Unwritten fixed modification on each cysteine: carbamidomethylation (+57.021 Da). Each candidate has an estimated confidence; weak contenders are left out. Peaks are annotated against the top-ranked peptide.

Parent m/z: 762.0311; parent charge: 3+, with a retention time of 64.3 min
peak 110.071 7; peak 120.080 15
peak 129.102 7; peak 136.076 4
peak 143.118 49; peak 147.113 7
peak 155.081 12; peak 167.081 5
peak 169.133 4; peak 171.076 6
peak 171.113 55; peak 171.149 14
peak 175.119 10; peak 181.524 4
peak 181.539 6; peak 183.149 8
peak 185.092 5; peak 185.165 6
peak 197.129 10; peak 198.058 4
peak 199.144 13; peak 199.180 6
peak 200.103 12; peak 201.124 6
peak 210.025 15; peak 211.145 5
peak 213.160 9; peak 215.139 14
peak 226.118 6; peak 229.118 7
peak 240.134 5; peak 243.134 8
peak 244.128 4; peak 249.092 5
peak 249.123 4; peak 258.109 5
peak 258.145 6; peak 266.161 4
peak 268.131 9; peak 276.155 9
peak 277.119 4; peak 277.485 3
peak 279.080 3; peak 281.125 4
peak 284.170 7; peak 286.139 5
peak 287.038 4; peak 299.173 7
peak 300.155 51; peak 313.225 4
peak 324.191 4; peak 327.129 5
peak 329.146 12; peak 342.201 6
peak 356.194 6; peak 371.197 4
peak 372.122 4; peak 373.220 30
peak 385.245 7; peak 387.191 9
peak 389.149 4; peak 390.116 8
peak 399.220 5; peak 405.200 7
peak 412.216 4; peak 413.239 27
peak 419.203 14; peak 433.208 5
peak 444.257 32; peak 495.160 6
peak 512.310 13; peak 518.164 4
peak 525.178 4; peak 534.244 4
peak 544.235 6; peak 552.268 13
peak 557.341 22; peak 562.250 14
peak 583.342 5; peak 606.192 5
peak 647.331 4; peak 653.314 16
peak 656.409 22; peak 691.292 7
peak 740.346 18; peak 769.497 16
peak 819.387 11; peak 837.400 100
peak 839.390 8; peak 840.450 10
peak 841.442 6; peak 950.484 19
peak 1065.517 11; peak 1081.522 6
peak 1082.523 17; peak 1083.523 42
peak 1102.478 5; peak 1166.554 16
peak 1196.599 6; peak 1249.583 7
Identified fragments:
* 837.40 = y7
* 171.11 = b2
* 300.16 = b3
* 143.12 = a2
* 413.24 = b4
* 950.48 = y8
* 740.35 = y6
* 653.31 = y5
* 1166.55 = y10
* 120.08 = immonium F
* 419.20 = y7++
* 562.25 = int PSTFE
* 215.14 = int EI-CO
* 552.27 = y4
* 512.31 = b5
* 200.10 = int AQ
* 329.15 = int AQE
* 819.39 = y7-H2O
* 1065.52 = y9
* 840.45 = b8
* 213.16 = int IV
* 268.13 = int PST-H2O
* 276.16 = y2
* 387.19 = y3-H2O
* 243.13 = int EI
* 183.15 = int LP-CO
* 129.10 = y1-H2O
* 691.29 = int PSTFEE
* 405.20 = y3
* 299.17 = int VAQ
* 385.25 = a4
* 229.12 = int VE
* 147.11 = y1
* 495.16 = int MM(ox)TD
* 258.15 = y2-H2O
* 185.17 = int IV-CO
* 201.12 = int VE-CO
* 342.20 = int VEI
* 211.15 = int LP
* 258.11 = int QE
* 167.08 = int PS-H2O
* 583.34 = b6
* 249.09 = int M(ox)T
* 286.14 = int PST
* 433.21 = int PSTF
* 185.09 = int PS
* 324.19 = int VEI-H2O
* 249.12 = int TF
* 389.15 = int QEM
* 277.12 = int FE
Peptide matches:
1. AVEIVAQEMM(ox)TDLPSTFEEK: weak, 55%
2. AVEIVAQEM(ox)MTDLPSTFEEK: weak, 40%
The site of the modification is ambiguous.
Protein: Sterol carrier protein 2 (Scp2, P32020) | Location: 251-270 | Protein's organism: Mus musculus | Precursor neutral mass: 2283.071 Da

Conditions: The sample originates from Mus musculus. The sample: material: liver extracellular matrix scaffold; genotype: wild type (Mfap2+/+ littermate); treatment: carbon tetrachloride (CCl4) injection; time: 8 weeks of CCl4; extract: decellularized insoluble matrix, in-solution digest. The protease used was trypsin. The instrument was LTQ Orbitrap Elite, and the fragmentation method was HCD.